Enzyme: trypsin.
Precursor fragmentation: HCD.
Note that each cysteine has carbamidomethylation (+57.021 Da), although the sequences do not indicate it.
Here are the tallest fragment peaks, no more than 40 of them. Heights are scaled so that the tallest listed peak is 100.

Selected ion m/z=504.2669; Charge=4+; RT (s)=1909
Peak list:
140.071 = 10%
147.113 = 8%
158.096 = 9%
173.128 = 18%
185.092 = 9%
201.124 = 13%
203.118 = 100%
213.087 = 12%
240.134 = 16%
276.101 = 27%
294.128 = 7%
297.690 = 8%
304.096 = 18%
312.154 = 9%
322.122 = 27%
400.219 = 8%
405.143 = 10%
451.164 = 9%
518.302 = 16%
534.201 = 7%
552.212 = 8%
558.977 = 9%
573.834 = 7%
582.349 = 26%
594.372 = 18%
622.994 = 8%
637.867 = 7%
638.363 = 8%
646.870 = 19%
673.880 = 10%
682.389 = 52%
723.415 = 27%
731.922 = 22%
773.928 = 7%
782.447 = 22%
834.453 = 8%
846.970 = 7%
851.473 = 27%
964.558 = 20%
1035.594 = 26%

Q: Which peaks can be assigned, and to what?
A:
y(1)	147.11
y(4)	594.37
y(4)^2+	297.69
y(5)	723.42
y(6)	851.47
y(7)	964.56
y(8)	1035.59
y(8)^2+	518.30
y(9)^2+	582.35
y(10)^2+	646.87
y(11)^2+	682.39
y(12)^2+	731.92
y(13)^2+	782.45
y(14)^2+	846.97
b(2)	322.12
b(3)	451.16
b(4)	552.21
y(6)-NH3	834.45
y(9)-NH3^2+	573.83
y(10)-H2O^2+	637.87
y(11)-NH3^2+	673.88
y(13)-NH3^2+	773.93
b(4)-H2O	534.20
a(2)	294.13
int TV-CO	173.13
int TV	201.12
int AEKA	400.22
y(10)-H2O^2+ 13C	638.36

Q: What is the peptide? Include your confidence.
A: (carb)-FMETVAEKALQEYRKK [99%]

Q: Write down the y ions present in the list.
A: y1, y4, y5, y6, y7, y8, y9, y10, y11, y12, y13 and y14.

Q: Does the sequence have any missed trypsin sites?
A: Missed cleavages: 3; C-terminal to K8, R14 and K15.

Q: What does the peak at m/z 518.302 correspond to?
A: m/z 518.302 is identified as y(8)^2+, representing the last 8 residues (ALQEYRKK), charge 2+.